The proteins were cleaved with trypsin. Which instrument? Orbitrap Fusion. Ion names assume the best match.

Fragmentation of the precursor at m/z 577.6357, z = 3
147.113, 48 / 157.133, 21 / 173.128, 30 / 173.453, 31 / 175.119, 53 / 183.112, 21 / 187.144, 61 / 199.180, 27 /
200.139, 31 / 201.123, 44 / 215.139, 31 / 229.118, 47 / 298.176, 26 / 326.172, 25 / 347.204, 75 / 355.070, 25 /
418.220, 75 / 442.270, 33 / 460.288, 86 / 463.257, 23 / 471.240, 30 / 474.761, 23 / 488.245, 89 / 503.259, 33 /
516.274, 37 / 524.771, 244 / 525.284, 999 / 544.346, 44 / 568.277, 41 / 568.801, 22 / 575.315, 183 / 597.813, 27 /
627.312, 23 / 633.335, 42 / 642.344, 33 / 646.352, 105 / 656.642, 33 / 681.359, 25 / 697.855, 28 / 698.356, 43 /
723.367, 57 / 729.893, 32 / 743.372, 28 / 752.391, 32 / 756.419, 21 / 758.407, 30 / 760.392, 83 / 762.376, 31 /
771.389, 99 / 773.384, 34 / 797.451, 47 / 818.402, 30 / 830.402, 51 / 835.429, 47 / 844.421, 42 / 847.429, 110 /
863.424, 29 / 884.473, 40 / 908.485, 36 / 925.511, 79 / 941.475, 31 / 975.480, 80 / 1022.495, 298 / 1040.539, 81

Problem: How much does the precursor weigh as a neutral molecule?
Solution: Evaluating 3 × (m/z − 1.00728) gives 1729.885 Da.

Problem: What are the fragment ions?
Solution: 175.119 y1 | 183.112 b2-NH3 | 200.139 b2 | 347.204 y3 | 442.270 b4 | 460.288 y4 | 575.315 y5 | 642.344 b6 | 646.352 y6 | 743.372 b14²⁺ | 760.392 y7 | 771.389 b7 | 830.402 y8-NH3 | 847.429 y8 | 884.473 b8

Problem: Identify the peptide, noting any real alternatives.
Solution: AKEIAEELSNADITAR (99%)

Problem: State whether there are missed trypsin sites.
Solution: Count: 1. Location: after K2.

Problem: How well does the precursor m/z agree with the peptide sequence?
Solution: Taking 577.6355 as the calculated m/z, the error equals +0.4 ppm.

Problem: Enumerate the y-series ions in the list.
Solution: y1, y3, y4, y5, y6, y7 and y8.